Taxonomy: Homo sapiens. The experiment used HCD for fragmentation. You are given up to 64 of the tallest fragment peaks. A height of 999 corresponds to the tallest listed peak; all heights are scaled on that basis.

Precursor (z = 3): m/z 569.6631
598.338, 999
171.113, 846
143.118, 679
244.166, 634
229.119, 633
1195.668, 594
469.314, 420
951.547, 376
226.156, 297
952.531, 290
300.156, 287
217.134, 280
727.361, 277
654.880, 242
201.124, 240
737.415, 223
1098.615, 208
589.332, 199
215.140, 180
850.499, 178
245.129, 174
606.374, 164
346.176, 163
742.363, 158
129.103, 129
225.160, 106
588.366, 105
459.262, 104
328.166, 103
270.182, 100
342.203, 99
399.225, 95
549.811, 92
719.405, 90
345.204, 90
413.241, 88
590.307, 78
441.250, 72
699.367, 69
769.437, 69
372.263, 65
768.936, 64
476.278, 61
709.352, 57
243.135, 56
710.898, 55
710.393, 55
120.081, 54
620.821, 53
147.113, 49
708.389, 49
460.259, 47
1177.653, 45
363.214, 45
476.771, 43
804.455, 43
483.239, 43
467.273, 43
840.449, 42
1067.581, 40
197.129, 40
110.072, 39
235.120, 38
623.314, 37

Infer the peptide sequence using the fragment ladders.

Taking the precursor at m/z 569.6631 with its charge of 3+, we get a neutral mass of 1705.967 Da.

The y series goes from the C-terminus, and its starting value is water plus a proton (19.018):
y1 147.113: +128.095 = K
y2 244.166: +97.053 = P
y3 372.263: +128.097 = K
y4 469.314: +97.051 = P
y5 606.374: +137.060 = H
y6 737.415: +131.041 = M
y7 850.499: +113.084 = L/I
y8 951.547: +101.048 = T
y9 1098.615: +147.068 = F
y10 1195.668: +97.053 = P
Beyond the last y ion, up to the whole peptide (MH+): 511.31 = a stretch that the mass alone does not identify

b ladder from the N-terminus, baseline proton = 1.007:
b2 171.113: +170.106 = a gap (could be A + V, or G + L/I, in either order)
b3 270.182: +99.069 = V
b4 399.225: +129.043 = E

From b 399.225, y 1195.668 and the neutral mass: 113.09 = L/I

Result: (170.106 Da)VELPFTLMHPKPK, incomplete where a mass is shown. L is written for L/I.

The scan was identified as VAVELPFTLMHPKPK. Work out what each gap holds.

170.106 Da is VA, whose residues add up to 170.106.
Peptide mass: 1705.959 Da (calculated).

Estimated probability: 99%
Fragment ions:
110.072 imm. H
120.081 imm. F
129.103 y1-H2O
143.118 a2
147.113 y1
171.113 b2
197.129 int. TL-H2O
201.124 int. VE-CO
215.140 int. TL
217.134 int. PF-CO
226.156 y2-H2O
229.119 int. VE
235.120 int. HP
243.135 int. EL
244.166 y2
245.129 int. PF
270.182 b3
300.156 int. AVE
328.166 int. PFT-H2O
342.203 int. VEL
346.176 int. PFT
363.214 int. HPK
372.263 y3
399.225 b4
413.241 int. AVEL
459.262 int. LPFT
467.273 y8-H2O++
469.314 y4
476.278 y8++
483.239 int. TLMH
549.811 y9++
589.332 y10-H2O++
598.338 y10++
606.374 y5
654.880 y11++
710.393 y12-H2O++
710.898 y12-H2O++ 13C
719.405 y12++
727.361 int. PFTLMH
737.415 y6
768.936 y13++
769.437 y13++ 13C
804.455 y14++
850.499 y7
951.547 y8
1098.615 y9
1177.653 y10-H2O
1195.668 y10